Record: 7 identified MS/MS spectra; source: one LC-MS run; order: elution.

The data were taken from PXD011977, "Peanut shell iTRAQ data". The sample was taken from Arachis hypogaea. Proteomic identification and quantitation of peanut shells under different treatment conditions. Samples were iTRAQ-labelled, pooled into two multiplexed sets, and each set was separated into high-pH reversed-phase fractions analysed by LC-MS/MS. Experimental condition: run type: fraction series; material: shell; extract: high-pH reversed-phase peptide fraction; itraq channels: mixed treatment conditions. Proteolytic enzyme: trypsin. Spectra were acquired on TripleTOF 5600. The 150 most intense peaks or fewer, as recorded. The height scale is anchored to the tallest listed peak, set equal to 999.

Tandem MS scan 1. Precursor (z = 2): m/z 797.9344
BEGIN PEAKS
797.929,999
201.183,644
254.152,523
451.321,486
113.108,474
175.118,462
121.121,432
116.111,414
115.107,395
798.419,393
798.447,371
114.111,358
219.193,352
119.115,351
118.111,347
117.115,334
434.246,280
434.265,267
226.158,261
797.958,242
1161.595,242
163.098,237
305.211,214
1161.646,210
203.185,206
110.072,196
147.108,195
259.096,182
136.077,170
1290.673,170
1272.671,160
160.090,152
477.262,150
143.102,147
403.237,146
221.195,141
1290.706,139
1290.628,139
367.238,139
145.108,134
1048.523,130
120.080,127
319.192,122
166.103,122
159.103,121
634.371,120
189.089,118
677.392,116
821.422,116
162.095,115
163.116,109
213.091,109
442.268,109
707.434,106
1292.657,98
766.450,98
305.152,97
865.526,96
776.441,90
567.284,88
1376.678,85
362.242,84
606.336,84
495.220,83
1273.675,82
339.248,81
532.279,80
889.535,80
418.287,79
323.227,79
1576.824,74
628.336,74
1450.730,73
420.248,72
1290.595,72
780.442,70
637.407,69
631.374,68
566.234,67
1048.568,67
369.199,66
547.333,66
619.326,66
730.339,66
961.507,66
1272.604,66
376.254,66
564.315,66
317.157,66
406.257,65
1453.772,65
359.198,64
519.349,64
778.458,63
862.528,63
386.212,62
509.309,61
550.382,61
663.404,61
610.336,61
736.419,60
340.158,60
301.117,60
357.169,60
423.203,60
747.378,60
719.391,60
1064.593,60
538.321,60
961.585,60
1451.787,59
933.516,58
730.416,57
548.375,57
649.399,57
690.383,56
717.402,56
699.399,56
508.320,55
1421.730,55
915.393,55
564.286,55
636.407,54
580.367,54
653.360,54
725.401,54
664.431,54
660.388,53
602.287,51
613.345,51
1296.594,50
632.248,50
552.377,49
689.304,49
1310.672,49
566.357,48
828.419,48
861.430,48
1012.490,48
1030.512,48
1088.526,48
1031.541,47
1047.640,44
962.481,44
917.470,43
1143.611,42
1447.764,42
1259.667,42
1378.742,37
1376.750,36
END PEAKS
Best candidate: [+304.2054]-ELSTLQSELDR
Confidence in the match: 0.90
Alternatives: none
Fragment ions: 175.118 -> y1, 403.237 -> y3, 532.279 -> y4, 961.507 -> y8, 1048.523 -> y9, 1161.595 -> y10, 547.333 -> b2, 634.371 -> b3, 602.287 -> y5-NH3, 730.339 -> y6-NH3, 1030.512 -> y9-H2O, 1143.611 -> y10-H2O, 717.402 -> b4-H2O, 406.257 -> a1, 519.349 -> a2, 797.929 -> p 2+, 305.211 -> intact tag, 113.108 -> reporter, 114.111 -> reporter, 115.107 -> reporter, 116.111 -> reporter, 117.115 -> reporter, 118.111 -> reporter, 119.115 -> reporter, 121.121 -> reporter

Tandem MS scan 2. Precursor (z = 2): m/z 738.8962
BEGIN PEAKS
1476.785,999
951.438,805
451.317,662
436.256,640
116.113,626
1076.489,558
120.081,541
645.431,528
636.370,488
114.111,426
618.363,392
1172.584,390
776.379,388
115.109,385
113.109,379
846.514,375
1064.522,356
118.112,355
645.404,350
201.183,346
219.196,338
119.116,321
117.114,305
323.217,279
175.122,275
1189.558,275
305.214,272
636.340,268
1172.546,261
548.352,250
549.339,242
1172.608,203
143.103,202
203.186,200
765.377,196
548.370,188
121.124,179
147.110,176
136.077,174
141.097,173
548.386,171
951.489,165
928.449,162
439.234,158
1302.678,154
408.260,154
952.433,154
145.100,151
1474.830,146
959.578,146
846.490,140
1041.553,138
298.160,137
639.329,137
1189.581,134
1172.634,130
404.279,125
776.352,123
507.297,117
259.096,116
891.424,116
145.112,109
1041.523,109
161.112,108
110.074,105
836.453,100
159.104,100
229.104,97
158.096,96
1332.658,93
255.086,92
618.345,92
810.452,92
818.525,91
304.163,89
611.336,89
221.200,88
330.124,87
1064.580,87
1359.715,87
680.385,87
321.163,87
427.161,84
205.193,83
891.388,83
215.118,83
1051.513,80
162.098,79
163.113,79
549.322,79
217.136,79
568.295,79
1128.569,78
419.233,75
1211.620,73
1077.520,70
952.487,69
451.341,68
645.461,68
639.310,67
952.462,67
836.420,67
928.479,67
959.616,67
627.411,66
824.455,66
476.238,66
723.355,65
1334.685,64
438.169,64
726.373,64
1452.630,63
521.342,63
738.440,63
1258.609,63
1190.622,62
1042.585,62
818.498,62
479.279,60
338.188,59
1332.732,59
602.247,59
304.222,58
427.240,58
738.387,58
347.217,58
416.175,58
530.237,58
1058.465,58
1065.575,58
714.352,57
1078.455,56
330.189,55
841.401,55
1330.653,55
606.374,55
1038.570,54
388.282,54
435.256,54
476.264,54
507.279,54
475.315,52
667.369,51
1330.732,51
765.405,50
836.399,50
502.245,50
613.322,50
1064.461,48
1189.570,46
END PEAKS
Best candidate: [+304.2054]-MLFNVETYR
Confidence in the match: 0.90
Alternatives: none
Fragment ions: 175.122 -> y1, 338.188 -> y2, 439.234 -> y3, 928.449 -> y7, 1041.523 -> y8, 436.256 -> b1, 549.339 -> b2, 810.452 -> b4, 1038.570 -> b6, 1302.678 -> b8, 321.163 -> y2-NH3, 408.260 -> a1, 521.342 -> a2, 1476.785 -> p, 136.077 -> immonium Y, 305.214 -> intact tag, 113.109 -> reporter, 114.111 -> reporter, 115.109 -> reporter, 116.113 -> reporter, 117.114 -> reporter, 118.112 -> reporter, 119.116 -> reporter
Probably co-isolated: [+304.2054]-MAEEADLFGDSVPPK[+304.2054] (3+, m/z 738.73): 451.317 -> y1, 507.297 -> b2, 548.370 -> y2, 636.340 -> b3, 645.431 -> y3, 765.377 -> b4, 836.420 -> b5, 951.438 -> b6, 1064.522 -> b7

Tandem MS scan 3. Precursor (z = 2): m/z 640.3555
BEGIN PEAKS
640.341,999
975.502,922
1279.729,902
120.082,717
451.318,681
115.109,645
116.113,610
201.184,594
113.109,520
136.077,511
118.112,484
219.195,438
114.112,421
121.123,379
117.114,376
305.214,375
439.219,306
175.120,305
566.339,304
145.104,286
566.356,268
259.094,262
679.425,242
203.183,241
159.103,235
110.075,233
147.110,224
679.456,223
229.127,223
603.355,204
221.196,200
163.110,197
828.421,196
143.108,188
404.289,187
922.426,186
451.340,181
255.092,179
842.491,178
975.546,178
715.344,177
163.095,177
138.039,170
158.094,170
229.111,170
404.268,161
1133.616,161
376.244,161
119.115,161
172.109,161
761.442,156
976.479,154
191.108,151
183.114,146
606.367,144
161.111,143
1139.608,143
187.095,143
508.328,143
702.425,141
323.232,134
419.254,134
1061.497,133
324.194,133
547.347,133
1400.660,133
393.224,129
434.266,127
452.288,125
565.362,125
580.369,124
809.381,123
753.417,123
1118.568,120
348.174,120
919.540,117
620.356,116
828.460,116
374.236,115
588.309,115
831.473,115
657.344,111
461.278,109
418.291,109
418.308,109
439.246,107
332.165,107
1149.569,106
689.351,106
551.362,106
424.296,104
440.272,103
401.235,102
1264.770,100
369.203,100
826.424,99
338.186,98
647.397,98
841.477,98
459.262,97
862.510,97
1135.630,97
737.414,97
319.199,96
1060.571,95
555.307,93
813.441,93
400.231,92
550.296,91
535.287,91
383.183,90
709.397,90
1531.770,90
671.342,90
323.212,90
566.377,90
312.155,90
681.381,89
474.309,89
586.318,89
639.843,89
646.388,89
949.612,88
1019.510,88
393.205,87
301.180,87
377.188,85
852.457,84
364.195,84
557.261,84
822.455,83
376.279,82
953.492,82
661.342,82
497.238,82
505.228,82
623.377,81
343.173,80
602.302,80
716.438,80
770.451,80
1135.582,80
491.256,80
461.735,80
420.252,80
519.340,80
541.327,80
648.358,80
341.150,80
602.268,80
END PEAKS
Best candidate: [+304.2054]-FLFETYR
Confidence in the match: 0.90
Alternatives: none
Fragment ions: 175.120 -> y1, 338.186 -> y2, 715.344 -> y5, 828.421 -> y6, 452.288 -> b1, 565.362 -> b2, 841.477 -> b4, 158.094 -> y1-NH3, 547.347 -> b2-H2O, 424.296 -> a1, 136.077 -> immonium Y, 305.214 -> intact tag, 113.109 -> reporter, 114.112 -> reporter, 115.109 -> reporter, 116.113 -> reporter, 117.114 -> reporter, 118.112 -> reporter, 119.115 -> reporter, 121.123 -> reporter

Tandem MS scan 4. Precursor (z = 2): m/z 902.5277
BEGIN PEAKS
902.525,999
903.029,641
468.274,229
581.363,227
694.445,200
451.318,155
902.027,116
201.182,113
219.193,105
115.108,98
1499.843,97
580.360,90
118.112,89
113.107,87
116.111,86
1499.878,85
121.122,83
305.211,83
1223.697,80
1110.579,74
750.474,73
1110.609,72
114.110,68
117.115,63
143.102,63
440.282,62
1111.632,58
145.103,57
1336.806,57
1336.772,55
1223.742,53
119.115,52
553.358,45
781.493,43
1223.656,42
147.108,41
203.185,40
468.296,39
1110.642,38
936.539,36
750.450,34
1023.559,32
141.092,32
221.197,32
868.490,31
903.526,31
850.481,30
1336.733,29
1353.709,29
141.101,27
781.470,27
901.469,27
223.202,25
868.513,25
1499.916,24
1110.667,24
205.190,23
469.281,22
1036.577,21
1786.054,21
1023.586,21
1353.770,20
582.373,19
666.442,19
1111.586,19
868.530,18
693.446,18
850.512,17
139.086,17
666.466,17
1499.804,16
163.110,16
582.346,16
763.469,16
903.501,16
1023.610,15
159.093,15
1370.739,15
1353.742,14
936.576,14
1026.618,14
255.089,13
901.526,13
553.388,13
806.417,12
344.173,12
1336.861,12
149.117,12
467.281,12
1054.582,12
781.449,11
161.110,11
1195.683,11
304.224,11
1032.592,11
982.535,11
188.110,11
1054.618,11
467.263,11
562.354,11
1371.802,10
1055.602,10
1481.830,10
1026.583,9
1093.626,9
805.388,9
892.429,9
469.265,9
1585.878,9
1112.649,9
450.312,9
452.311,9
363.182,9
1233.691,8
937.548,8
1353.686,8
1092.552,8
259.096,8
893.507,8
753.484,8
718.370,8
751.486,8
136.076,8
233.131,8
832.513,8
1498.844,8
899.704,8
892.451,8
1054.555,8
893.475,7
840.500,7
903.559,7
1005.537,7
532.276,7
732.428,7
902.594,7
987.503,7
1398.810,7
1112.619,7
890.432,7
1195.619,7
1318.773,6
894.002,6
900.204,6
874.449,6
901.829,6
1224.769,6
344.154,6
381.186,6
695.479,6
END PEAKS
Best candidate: [+304.2054]-YLISSWGIEK[+304.2054]
Confidence in the match: 0.99
Alternatives: none
Fragment ions: 451.318 -> y1, 580.360 -> y2, 693.446 -> y3, 750.474 -> y4, 936.539 -> y5, 1023.586 -> y6, 1110.609 -> y7, 1223.697 -> y8, 1336.772 -> y9, 468.274 -> b1, 581.363 -> b2, 694.445 -> b3, 781.470 -> b4, 868.513 -> b5, 1054.582 -> b6, 1353.742 -> b9, 562.354 -> y2-H2O, 1318.773 -> y9-H2O, 763.469 -> b4-H2O, 850.512 -> b5-H2O, 1036.577 -> b6-H2O, 440.282 -> a1, 553.358 -> a2, 666.442 -> a3, 753.484 -> a4, 893.507 -> p-H2O 2+, 902.525 -> p 2+, 136.076 -> immonium Y, 159.093 -> immonium W, 305.211 -> intact tag, 113.107 -> reporter, 114.110 -> reporter, 115.108 -> reporter, 116.111 -> reporter, 117.115 -> reporter, 118.112 -> reporter, 119.115 -> reporter, 121.122 -> reporter, 469.281 -> b1 13C, 894.002 -> p-H2O 2+ 13C, 903.029 -> p 2+ 13C, 903.526 -> p 2+ 13C2, 937.548 -> y5 13C

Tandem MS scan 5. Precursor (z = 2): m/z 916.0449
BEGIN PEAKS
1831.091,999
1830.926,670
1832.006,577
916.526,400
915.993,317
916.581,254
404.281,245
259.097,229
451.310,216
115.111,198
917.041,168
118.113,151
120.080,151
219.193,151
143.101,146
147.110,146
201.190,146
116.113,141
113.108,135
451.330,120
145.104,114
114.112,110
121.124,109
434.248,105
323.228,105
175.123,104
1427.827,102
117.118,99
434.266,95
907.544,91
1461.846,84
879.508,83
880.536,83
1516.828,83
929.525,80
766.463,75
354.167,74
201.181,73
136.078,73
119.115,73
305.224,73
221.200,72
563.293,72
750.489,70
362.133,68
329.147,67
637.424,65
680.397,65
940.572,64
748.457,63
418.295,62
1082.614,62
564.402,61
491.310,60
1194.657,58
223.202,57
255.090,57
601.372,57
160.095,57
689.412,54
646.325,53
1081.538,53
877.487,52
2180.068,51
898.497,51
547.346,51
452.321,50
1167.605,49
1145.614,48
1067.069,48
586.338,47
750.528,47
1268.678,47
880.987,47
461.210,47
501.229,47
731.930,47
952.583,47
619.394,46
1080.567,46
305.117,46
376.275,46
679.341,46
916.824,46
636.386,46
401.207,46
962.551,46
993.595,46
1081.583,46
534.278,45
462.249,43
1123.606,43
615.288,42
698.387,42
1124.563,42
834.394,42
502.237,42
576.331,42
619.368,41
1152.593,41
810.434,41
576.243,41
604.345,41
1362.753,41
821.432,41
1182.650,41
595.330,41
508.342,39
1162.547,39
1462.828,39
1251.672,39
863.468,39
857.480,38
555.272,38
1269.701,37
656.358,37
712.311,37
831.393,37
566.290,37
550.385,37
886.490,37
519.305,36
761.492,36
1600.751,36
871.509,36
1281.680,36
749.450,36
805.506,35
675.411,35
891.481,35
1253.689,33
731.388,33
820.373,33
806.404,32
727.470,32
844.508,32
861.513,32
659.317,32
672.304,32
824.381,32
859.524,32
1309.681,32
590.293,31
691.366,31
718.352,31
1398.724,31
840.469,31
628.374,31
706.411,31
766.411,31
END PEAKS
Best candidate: [+304.2054]-VSQFISDLSVK[+304.2054]
Confidence in the match: 0.90
Alternatives: none
Fragment ions: 451.310 -> y1, 550.385 -> y2, 637.424 -> y3, 750.489 -> y4, 1427.827 -> y10, 404.281 -> b1, 491.310 -> b2, 619.368 -> b3, 879.508 -> b5, 1194.657 -> b8, 1281.680 -> b9, 619.394 -> y3-H2O, 601.372 -> b3-H2O, 861.513 -> b5-H2O, 1362.753 -> b10-H2O, 1253.689 -> a9, 907.544 -> p-NH3 2+, 113.108 -> reporter, 114.112 -> reporter, 115.111 -> reporter, 116.113 -> reporter, 117.118 -> reporter, 118.113 -> reporter, 119.115 -> reporter

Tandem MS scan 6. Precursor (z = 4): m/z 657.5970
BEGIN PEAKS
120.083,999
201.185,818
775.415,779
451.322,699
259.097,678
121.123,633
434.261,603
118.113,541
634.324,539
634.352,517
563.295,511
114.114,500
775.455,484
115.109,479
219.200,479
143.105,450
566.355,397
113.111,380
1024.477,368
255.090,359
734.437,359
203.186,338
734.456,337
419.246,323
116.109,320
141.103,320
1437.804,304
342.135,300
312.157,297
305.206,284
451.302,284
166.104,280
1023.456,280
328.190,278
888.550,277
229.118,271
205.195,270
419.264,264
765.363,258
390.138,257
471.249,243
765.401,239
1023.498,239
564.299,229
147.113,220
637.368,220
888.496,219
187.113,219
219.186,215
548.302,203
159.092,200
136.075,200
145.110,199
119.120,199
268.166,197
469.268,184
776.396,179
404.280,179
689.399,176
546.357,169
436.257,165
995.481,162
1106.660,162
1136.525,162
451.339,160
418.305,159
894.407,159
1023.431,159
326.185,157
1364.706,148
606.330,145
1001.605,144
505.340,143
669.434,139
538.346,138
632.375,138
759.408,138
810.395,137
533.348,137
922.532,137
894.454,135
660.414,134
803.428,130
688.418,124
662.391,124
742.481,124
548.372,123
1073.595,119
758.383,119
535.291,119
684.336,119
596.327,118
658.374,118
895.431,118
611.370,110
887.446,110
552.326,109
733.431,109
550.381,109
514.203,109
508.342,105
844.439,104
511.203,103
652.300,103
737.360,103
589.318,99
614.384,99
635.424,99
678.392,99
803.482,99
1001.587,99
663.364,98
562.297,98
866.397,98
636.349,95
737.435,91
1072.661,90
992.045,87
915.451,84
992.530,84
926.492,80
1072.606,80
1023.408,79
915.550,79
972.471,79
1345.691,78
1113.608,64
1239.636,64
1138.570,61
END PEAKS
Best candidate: [+304.2054]-EEAMEELIDVIESTPADK[+304.2054]
Confidence in the match: 0.99
Alternatives: none
Fragment ions: 451.322 -> y1, 566.355 -> y2, 637.368 -> y3, 734.437 -> y4, 922.532 -> y6, 434.261 -> b1, 563.295 -> b2, 634.324 -> b3, 765.363 -> b4, 894.407 -> b5, 1023.456 -> b6, 1136.525 -> b7, 535.291 -> a2, 606.330 -> a3, 113.111 -> reporter, 114.114 -> reporter, 115.109 -> reporter, 116.109 -> reporter, 118.113 -> reporter, 119.120 -> reporter, 121.123 -> reporter, 564.299 -> b2 13C

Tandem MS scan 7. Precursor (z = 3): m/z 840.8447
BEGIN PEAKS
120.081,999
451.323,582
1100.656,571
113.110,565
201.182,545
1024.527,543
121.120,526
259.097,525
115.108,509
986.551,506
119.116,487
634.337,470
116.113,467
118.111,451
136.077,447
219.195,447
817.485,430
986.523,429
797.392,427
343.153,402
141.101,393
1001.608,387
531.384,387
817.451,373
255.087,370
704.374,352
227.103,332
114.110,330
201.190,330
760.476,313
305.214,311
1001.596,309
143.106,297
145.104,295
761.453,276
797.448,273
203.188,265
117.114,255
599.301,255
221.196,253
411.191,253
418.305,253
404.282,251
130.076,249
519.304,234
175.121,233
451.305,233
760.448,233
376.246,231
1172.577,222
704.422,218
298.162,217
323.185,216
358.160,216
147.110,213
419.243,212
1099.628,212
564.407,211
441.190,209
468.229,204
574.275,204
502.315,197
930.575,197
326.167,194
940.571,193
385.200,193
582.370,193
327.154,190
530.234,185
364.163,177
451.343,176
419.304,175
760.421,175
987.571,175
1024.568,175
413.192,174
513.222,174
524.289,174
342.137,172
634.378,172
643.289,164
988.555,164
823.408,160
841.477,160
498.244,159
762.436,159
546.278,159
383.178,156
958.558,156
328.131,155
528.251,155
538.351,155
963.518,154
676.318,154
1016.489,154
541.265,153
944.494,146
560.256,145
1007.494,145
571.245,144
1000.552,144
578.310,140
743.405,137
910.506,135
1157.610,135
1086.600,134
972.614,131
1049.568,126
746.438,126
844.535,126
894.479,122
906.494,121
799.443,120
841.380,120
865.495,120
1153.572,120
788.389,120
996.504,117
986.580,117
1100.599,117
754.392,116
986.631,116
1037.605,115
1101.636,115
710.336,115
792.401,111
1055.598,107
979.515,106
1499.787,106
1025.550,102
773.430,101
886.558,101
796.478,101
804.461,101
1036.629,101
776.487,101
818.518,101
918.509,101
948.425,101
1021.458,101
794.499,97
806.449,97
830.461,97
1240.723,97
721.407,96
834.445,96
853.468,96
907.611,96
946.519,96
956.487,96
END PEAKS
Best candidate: [+304.2054]-QAAEIIAVASILELETLK[+304.2054]
Confidence in the match: 0.90
Alternatives: none
Fragment ions: 451.323 -> y1, 564.407 -> y2, 794.499 -> y4, 1036.629 -> y6, 760.476 -> y11 2+, 704.374 -> b4, 817.485 -> b5, 930.575 -> b6, 1001.596 -> b7, 1100.656 -> b8, 776.487 -> y4-H2O, 1240.723 -> b10-H2O, 305.214 -> intact tag, 113.110 -> reporter, 114.110 -> reporter, 115.108 -> reporter, 116.113 -> reporter, 117.114 -> reporter, 118.111 -> reporter, 119.116 -> reporter, 121.120 -> reporter